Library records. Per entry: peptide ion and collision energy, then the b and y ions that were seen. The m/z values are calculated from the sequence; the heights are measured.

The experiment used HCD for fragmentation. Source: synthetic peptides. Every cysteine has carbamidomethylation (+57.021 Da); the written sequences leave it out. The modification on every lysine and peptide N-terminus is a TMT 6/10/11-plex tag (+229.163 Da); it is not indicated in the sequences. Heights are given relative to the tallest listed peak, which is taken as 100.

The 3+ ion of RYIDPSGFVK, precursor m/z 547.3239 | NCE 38
193.639 ... 2 b1^2+
275.171 ... 2 b2^2+
331.713 ... 2 b3^2+
340.221 ... 4 y4^2+
376.276 ... 13 y1
386.271 ... 1 b1
389.226 ... 100 b4^2+
437.753 ... 1 b5^2+
475.344 ... 8 y2
481.269 ... 1 b6^2+
509.780 ... 2 b7^2+
583.314 ... 2 b8^2+
622.413 ... 2 y3
679.434 ... 5 y4
766.466 ... 3 y5
777.446 ... 5 b4
863.519 ... 17 y6

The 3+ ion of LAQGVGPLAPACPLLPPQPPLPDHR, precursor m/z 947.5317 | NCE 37
175.119 ... 12 y1
312.178 ... 60 y2
343.254 ... 7 b1
414.291 ... 7 b2
416.227 ... 10 y7^2+
524.258 ... 7 y4
528.783 ... 2 y9^2+
542.350 ... 8 b3
577.309 ... 23 y10^2+
599.371 ... 13 b4
698.440 ... 37 b5
734.394 ... 5 y6
755.461 ... 43 b6
831.447 ... 28 y7
852.514 ... 4 b7
959.506 ... 2 y8
965.598 ... 35 b8
1036.635 ... 79 b9
1056.558 ... 17 y9
1153.611 ... 100 y10
1204.725 ... 8 b11
1266.695 ... 6 y11
1364.756 ... 11 b12
1379.779 ... 2 y12
1476.832 ... 14 y13

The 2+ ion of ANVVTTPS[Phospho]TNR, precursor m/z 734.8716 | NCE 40
175.119 ... 100 y1
289.162 ... 9 y2
301.207 ... 45 b1
390.210 ... 12 y3
415.250 ... 67 b2
514.319 ... 76 b3
613.387 ... 57 b4
714.435 ... 45 b5
815.482 ... 32 b6

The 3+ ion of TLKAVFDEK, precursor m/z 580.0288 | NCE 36
331.218 ... 22 b1
376.276 ... 47 y1
401.284 ... 38 b3^2+
436.802 ... 71 b4^2+
444.302 ... 13 b2
486.336 ... 79 b5^2+
505.318 ... 78 y2
559.871 ... 19 b6^2+
617.384 ... 100 b7^2+
620.345 ... 35 y3
647.892 ... 20 y7^2+
681.905 ... 22 b8^2+
704.434 ... 30 y8^2+
767.414 ... 76 y4
801.560 ... 4 b3
866.482 ... 26 y5
872.597 ... 5 b4
937.519 ... 31 y6
971.665 ... 6 b5
1118.734 ... 3 b6
1233.761 ... 8 b7
1362.803 ... 2 b8

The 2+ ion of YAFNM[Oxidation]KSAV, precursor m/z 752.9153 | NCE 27
393.234 ... 57 b1
464.271 ... 37 b2
611.339 ... 16 b3
615.341 ... 26 b6^2+
633.413 ... 19 y4
658.857 ... 40 b7^2+
694.376 ... 100 b8^2+
725.382 ... 11 b4
780.449 ... 8 y5
872.417 ... 5 b5
894.492 ... 12 y6
1041.560 ... 16 y7
1112.597 ... 23 y8

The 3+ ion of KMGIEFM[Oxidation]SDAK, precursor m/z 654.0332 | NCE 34
294.218 ... 8 b1^2+
359.738 ... 6 b2^2+
376.276 ... 22 y1
388.249 ... 26 b3^2+
398.707 ... 1 y5^2+
444.791 ... 29 b4^2+
447.313 ... 64 y2
472.241 ... 2 y6^2+
509.312 ... 100 b5^2+
562.340 ... 23 y3
582.846 ... 49 b6^2+
587.428 ... 6 b1
649.372 ... 58 y4
656.364 ... 17 b7^2+
699.880 ... 2 b8^2+
718.469 ... 2 b2
757.393 ... 10 b9^2+
775.490 ... 4 b3
792.912 ... 2 b10^2+
796.407 ... 5 y5
888.574 ... 5 b4
943.476 ... 3 y6
1017.617 ... 6 b5
1072.518 ... 2 y7
1164.685 ... 2 b6

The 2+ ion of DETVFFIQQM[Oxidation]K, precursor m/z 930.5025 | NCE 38
345.197 ... 93 b1
376.276 ... 78 y1
474.240 ... 81 b2
523.311 ... 7 y2
575.287 ... 100 b3
651.370 ... 6 y3
674.356 ... 86 b4
779.428 ... 6 y4
821.424 ... 81 b5
892.512 ... 3 y5
968.493 ... 63 b6
1039.581 ... 2 y6
1081.577 ... 28 b7
1186.649 ... 2 y7
1209.635 ... 13 b8
1337.694 ... 4 b9

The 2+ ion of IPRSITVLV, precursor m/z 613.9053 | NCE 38
118.086 ... 8 y1
231.170 ... 47 y2
342.224 ... 10 b4^2+
343.254 ... 53 b1
398.766 ... 6 b5^2+
449.290 ... 51 b6^2+
498.824 ... 85 b7^2+
555.366 ... 100 b8^2+
596.408 ... 3 b3
796.524 ... 3 b5
884.556 ... 65 y8
897.572 ... 16 b6
996.640 ... 28 b7
1109.724 ... 5 b8

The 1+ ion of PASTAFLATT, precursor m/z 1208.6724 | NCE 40
221.113 ... 1 y2
327.223 ... 8 b1
398.260 ... 73 b2
485.292 ... 81 b3
586.340 ... 100 b4
657.377 ... 97 b5
804.445 ... 45 b6
917.529 ... 9 b7
988.567 ... 2 b8

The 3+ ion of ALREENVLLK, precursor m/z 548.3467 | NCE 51
285.700 ... 24 b3^2+
301.207 ... 100 b1
350.221 ... 10 b4^2+
376.276 ... 93 y1
414.291 ... 70 b2
414.742 ... 41 b5^2+
471.764 ... 59 b6^2+
489.360 ... 73 y2
521.298 ... 13 b7^2+
570.393 ... 8 b3
602.444 ... 32 y3
701.512 ... 3 y4
828.478 ... 19 b5
942.521 ... 33 b6
1041.589 ... 6 b7

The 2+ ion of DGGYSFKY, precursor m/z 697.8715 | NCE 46
345.197 ... 97 b1
402.219 ... 37 b2
459.240 ... 100 b3
539.339 ... 32 y2
622.303 ... 77 b4
686.407 ... 18 y3
709.335 ... 82 b5
773.440 ... 27 y4
856.404 ... 22 b6
1050.546 ... 10 y7

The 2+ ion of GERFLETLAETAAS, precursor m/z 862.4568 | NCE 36
106.050 ... 2 y1
177.087 ... 8 y2
248.124 ... 1 y3
349.172 ... 1 y4
416.234 ... 2 b2
531.793 ... 13 b7^2+
572.335 ... 2 b3
588.335 ... 33 b8^2+
623.853 ... 48 b9^2+
688.375 ... 100 b10^2+
738.898 ... 66 b11^2+
774.417 ... 32 b12^2+
809.936 ... 12 b13^2+
832.488 ... 1 b5
961.530 ... 4 b6
1062.578 ... 4 b7
1175.662 ... 5 b8
1246.699 ... 5 b9
1375.742 ... 6 b10
1476.790 ... 1 b11

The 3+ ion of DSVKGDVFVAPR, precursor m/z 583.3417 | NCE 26
175.119 ... 8 y1
272.172 ... 6 y2
343.209 ... 4 y3
345.197 ... 14 b1
442.277 ... 3 y4
444.781 ... 7 b4^2+
530.806 ... 100 b6^2+
531.298 ... 48 b3
580.340 ... 13 b7^2+
609.364 ... 5 y9^2+
653.874 ... 18 b8^2+
658.898 ... 4 y10^2+
688.414 ... 45 y6
702.414 ... 26 y11^2+
703.408 ... 28 b9^2+
738.927 ... 42 b10^2+
787.453 ... 8 b11^2+

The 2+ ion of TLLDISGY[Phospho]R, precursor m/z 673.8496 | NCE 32
175.119 ... 23 y1
331.218 ... 23 b1
418.149 ... 2 y2
444.302 ... 22 b2
475.170 ... 6 y3
557.386 ... 15 b3
562.202 ... 11 y4
672.413 ... 100 b4
675.286 ... 94 y5
785.497 ... 14 b5
790.313 ... 17 y6
872.529 ... 12 b6
903.397 ... 15 y7
929.551 ... 8 b7
1016.481 ... 14 y8
1172.580 ... 9 b8